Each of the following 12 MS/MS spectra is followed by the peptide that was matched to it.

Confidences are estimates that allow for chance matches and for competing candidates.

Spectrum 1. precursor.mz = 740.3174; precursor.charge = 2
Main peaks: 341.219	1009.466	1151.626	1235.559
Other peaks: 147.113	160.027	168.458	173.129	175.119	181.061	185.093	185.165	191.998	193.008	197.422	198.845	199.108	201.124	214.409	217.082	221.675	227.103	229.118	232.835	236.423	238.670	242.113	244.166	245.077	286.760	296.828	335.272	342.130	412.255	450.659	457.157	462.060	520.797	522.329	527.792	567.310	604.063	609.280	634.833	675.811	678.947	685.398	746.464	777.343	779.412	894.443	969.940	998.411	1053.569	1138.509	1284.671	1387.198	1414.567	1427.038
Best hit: DEPEDDGYFAPPK [very high]
Residues whose order the peaks leave open: D1-E2, G7-F9
Assignments: {"y(1)": 147.113, "y(2)": 244.166, "y(3)": 341.219, "y(4)": 412.255, "y(7)": 779.412, "y(8)": 894.443, "y(9)": 1009.466, "y(10)": 1138.509, "y(11)": 1235.559, "b(2)": 245.077, "b(3)": 342.130, "y(11)-H2O++": 609.280, "a(2)": 217.082, "int. EP-CO": 199.108, "int. EP": 227.103, "int. PEDD": 457.157}

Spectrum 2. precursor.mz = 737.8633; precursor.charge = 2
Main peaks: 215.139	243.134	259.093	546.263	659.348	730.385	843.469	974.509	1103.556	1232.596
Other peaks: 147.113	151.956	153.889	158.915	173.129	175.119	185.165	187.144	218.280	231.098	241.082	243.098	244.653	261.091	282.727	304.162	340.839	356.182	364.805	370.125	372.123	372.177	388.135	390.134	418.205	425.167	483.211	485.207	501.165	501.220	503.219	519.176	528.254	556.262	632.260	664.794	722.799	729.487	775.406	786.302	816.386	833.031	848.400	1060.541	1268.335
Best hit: IEEEMLALQNER [very high]
Residues whose order the peaks leave open: I1-E2
Assignments: {"y(1)": 175.119, "y(2)": 304.162, "y(3)": 418.205, "y(4)": 546.263, "y(5)": 659.348, "y(6)": 730.385, "y(7)": 843.469, "y(8)": 974.509, "y(9)": 1103.556, "y(10)": 1232.596, "b(2)": 243.134, "b(3)": 372.177, "b(4)": 501.220, "b(5)": 632.260, "b(7)": 816.386, "y(4)-H2O": 528.254, "b(4)-H2O": 483.211, "a(2)": 215.139, "int. EE-CO": 231.098, "int. EE-H2O": 241.082, "int. EE": 259.093, "int. EM": 261.091, "int. EEE-H2O": 370.125, "int. EEM-H2O": 372.123, "int. EEE": 388.135, "int. EEM": 390.134, "int. EEML": 503.219, "int. EEEM": 519.176}

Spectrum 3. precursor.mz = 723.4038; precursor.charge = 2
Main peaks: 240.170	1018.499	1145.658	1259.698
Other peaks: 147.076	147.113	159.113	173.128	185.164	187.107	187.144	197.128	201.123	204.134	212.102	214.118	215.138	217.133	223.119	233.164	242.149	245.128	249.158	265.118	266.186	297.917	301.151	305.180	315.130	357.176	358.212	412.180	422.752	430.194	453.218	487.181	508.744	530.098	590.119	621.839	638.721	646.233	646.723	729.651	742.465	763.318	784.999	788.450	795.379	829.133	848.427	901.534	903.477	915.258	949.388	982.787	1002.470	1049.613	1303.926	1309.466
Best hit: SVNPFLADVDKLK [high]
Residues whose order the peaks leave open: S1-V2, P4-F5, A7-L12
Assignments: {"y(1)": 147.113, "y(7)": 788.450, "y(8)": 901.534, "y(10)": 1145.658, "y(11)": 1259.698, "b(2)": 187.107, "b(3)": 301.151, "y(11)-NH3++": 621.839, "a(2)": 159.113, "int. PFL": 358.212}

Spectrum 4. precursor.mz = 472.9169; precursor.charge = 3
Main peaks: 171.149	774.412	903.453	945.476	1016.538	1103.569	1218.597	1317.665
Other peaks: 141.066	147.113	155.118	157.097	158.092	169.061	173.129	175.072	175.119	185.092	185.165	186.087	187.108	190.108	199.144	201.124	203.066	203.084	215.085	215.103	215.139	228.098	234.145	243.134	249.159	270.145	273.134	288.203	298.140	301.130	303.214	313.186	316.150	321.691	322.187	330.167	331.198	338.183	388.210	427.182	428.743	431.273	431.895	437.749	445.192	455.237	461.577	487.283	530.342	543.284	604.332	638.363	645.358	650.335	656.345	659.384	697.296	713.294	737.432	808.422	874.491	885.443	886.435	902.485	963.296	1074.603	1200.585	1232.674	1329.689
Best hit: VVDSIEDEVQKR [very high]
Residues whose order the peaks leave open: none
Assignments: {"y(1)": 175.119, "y(2)": 303.214, "y(3)": 431.273, "y(4)": 530.342, "y(5)": 659.384, "y(6)": 774.412, "y(7)": 903.453, "y(8)": 1016.538, "y(9)": 1103.569, "y(10)": 1218.597, "y(11)": 1317.665, "b(2)": 199.144, "y(1)-NH3": 158.092, "y(7)-H2O": 885.443, "y(7)-NH3": 886.435, "y(9)-H2O++": 543.284, "y(10)-H2O": 1200.585, "y(11)-H2O++": 650.335, "a(2)": 171.149, "int. SI-CO": 173.129, "int. DS-CO": 175.072, "int. VD-CO": 187.108, "int. SI": 201.124, "int. DS": 203.066, "int. VD": 215.103, "int. IE-CO": 215.139, "int. IE": 243.134, "int. DSI-H2O": 298.140, "int. DSI": 316.150, "int. SIE": 330.167, "int. DSIE": 445.192}

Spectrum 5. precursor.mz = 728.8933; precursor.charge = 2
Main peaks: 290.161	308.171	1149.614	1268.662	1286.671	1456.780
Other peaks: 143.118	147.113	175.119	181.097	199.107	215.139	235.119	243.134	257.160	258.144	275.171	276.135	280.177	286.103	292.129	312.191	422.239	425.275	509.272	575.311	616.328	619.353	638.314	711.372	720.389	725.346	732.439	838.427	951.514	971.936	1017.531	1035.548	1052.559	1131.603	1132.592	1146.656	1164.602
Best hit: GIHPTIISESFQK [very high]
Residues whose order the peaks leave open: G1-I2
Assignments: {"y(1)": 147.113, "y(2)": 275.171, "y(3)": 422.239, "y(4)": 509.272, "y(5)": 638.314, "y(6)": 725.346, "y(7)": 838.427, "y(8)": 951.514, "y(9)": 1052.559, "y(10)": 1149.614, "y(10)++": 575.311, "y(11)": 1286.671, "b(3)": 308.171, "b(6)": 619.353, "b(7)": 732.439, "b(10)": 1035.548, "y(2)-H2O": 257.160, "y(2)-NH3": 258.144, "y(10)-H2O": 1131.603, "y(10)-NH3": 1132.592, "y(11)-H2O": 1268.662, "b(3)-H2O": 290.161, "b(10)-H2O": 1017.531, "b(11)-H2O": 1164.602, "a(2)": 143.118, "a(3)": 280.177, "precursor": 1456.780, "int. PT-H2O": 181.097, "int. PT": 199.107, "int. TI": 215.139, "int. HP": 235.119, "int. FQ": 276.135, "int. PTI": 312.191, "int. PTII": 425.275}

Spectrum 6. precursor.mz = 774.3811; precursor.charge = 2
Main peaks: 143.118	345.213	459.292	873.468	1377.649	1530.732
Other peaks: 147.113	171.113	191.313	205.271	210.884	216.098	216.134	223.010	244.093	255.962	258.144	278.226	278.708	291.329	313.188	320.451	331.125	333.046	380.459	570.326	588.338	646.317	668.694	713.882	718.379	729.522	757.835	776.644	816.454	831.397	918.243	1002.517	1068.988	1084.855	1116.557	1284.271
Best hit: GISSSNEGVEEPSKK [very high]
Residues whose order the peaks leave open: G1-I2, P12-K14
Assignments: {"y(1)": 147.113, "y(4)": 459.292, "y(5)": 588.338, "y(7)": 816.454, "y(8)": 873.468, "y(9)": 1002.517, "y(10)": 1116.557, "y(13)": 1377.649, "b(2)": 171.113, "b(3)": 258.144, "b(9)": 831.397, "y(3)-NH3": 345.213, "y(5)-H2O": 570.326, "a(2)": 143.118, "int. NE-CO": 216.098, "int. SK": 216.134, "int. NE": 244.093, "int. PSK": 313.188, "int. SNE": 331.125}

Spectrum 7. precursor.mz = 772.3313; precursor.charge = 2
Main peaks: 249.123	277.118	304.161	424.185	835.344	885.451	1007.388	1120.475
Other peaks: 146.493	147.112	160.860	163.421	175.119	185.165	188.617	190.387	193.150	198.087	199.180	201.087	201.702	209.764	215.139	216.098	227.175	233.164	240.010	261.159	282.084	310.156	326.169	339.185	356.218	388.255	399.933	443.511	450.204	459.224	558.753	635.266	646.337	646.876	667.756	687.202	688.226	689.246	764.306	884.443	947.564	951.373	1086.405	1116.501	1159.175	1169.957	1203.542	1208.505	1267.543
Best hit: FEFIGDAETDDER [very high]
Residues whose order the peaks leave open: F1-E2, G5-D6, T9-D11
Assignments: {"y(1)": 175.119, "y(2)": 304.161, "y(5)": 635.266, "y(6)": 764.306, "y(7)": 835.344, "y(9)": 1007.388, "y(10)": 1120.475, "y(11)": 1267.543, "b(2)": 277.118, "b(3)": 424.185, "a(2)": 249.123, "int. AE": 201.087, "int. FI-CO": 233.164, "int. FI": 261.159}

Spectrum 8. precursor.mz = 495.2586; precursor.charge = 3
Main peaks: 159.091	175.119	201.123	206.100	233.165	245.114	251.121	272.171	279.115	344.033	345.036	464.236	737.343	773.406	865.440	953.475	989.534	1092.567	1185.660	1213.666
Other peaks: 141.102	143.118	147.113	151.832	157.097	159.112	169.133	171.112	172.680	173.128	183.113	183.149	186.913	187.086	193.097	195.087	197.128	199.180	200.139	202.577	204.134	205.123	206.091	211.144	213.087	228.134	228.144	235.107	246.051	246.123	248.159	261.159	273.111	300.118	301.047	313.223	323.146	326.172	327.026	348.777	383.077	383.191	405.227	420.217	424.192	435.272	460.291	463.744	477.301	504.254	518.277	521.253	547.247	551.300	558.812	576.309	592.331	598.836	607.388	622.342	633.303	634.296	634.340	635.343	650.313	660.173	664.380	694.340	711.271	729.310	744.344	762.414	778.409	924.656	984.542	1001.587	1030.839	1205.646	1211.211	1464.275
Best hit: MFIGGLSWDTTKK [very high]
Residues whose order the peaks leave open: M1-F2, G5-L6, T10-K12
Assignments: {"y(1)": 147.113, "y(4)": 477.301, "y(5)": 592.331, "y(6)": 778.409, "y(7)": 865.440, "y(9)++": 518.277, "y(10)": 1092.567, "y(11)": 1205.646, "b(2)": 279.115, "a(2)": 251.121, "int. IGG": 228.134, "immonium W": 159.091}

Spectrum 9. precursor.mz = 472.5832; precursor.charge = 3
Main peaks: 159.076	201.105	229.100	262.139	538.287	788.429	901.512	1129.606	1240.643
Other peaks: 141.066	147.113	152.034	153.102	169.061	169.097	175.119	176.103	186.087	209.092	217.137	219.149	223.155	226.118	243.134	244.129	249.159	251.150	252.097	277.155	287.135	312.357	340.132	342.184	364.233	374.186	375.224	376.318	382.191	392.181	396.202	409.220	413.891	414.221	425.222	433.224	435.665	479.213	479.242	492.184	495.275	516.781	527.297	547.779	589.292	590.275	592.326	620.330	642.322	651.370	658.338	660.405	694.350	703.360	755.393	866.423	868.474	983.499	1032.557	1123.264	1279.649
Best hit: TGQPMIHIYLDK [very high]
Residues whose order the peaks leave open: T1-G2
Assignments: {"y(1)": 147.113, "y(2)": 262.139, "y(3)": 375.224, "y(4)": 538.287, "y(5)": 651.370, "y(6)": 788.429, "y(7)": 901.512, "y(8)": 1032.557, "y(8)++": 516.781, "y(9)": 1129.606, "b(2)": 159.076, "b(3)": 287.135, "y(2)-H2O": 244.129, "y(10)-NH3": 1240.643, "y(10)-H2O++": 620.330, "b(2)-H2O": 141.066, "b(7)-H2O++": 374.186, "int. GQ": 186.087, "int. PM-CO": 201.105, "int. IH-CO": 223.155, "int. QP": 226.118, "int. PM": 229.100, "int. IY-CO": 249.159, "int. IH": 251.150, "int. IY": 277.155, "int. PMI": 342.184, "int. IHI": 364.233, "int. MIH": 382.191, "int. YLD": 392.181, "int. PMIH": 479.242, "int. MIHI": 495.275, "int. IHIY": 527.297, "int. PMIHI": 592.326, "int. PMIHIY": 755.393}

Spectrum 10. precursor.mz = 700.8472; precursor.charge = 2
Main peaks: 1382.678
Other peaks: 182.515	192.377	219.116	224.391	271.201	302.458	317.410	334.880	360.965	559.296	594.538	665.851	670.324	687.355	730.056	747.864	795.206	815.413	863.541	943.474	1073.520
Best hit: QSLEQQQQQQR [high]
Residues whose order the peaks leave open: Q1-E4, Q8-R11
Assignments: {"y(4)": 559.296, "y(5)": 687.355, "y(6)": 815.413, "y(7)": 943.474, "y(5)-NH3": 670.324}

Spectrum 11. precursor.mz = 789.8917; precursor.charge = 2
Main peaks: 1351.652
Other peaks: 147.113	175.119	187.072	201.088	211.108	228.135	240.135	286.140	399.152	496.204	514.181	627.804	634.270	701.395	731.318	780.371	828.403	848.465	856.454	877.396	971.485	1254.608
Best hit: VQPPDADPVEIENR [high]
Residues whose order the peaks leave open: V1-Q2, P4-A6, P8-N13
Assignments: {"y(1)": 175.119, "y(7)": 856.454, "y(8)": 971.485, "y(11)": 1254.608, "y(11)++": 627.804, "y(12)": 1351.652, "b(2)": 228.135, "b(2)-NH3": 211.108, "int. DA": 187.072, "int. PDAD": 399.152, "int. PPDAD": 496.204}

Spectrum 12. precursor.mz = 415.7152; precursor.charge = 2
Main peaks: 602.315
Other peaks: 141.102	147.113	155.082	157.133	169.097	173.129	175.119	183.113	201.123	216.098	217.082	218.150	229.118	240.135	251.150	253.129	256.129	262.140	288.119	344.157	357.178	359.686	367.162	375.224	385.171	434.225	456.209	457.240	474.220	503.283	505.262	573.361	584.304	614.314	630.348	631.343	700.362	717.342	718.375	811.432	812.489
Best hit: IDPASEAK [very high]
Residues whose order the peaks leave open: S5-E6
Assignments: {"y(1)": 147.113, "y(2)": 218.150, "y(4)": 434.225, "y(5)": 505.262, "y(6)": 602.315, "y(7)": 717.342, "b(2)": 229.118, "y(6)-H2O": 584.304, "a(2)": 201.123, "int. PA-CO": 141.102, "int. PA": 169.097, "int. SE": 217.082, "int. PAS": 256.129, "int. ASE": 288.119, "int. PASE": 385.171, "int. PASEA": 456.209}

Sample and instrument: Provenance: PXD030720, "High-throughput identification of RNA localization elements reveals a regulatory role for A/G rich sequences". The sample analysed here came from Mus musculus. Enzyme used for proteolysis: trypsin. The experiment used Q Exactive HF as its mass spectrometer. Charge deconvolution was applied to those fragments whose charge was readable.